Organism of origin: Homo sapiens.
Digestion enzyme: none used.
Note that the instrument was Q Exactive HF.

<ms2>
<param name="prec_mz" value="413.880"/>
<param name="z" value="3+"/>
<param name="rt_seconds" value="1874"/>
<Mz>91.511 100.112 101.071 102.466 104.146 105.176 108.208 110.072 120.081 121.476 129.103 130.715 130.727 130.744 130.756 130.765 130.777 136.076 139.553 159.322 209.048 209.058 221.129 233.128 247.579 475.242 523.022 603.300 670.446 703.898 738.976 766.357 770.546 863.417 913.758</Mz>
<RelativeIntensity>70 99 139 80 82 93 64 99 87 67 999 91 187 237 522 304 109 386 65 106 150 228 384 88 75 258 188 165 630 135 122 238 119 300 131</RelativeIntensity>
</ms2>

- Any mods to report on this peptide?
  None.

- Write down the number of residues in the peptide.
  Residue count: 9.

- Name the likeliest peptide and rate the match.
  KTFPYQHRY
Reliability: high

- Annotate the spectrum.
  136.08 → Imm-Y
863.42 → y6
475.24 → y3
766.36 → y5
603.30 → y4
101.07 → Imm-Q
110.07 → Imm-H
120.08 → Imm-F

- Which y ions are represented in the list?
  y3, y4, y5 and y6.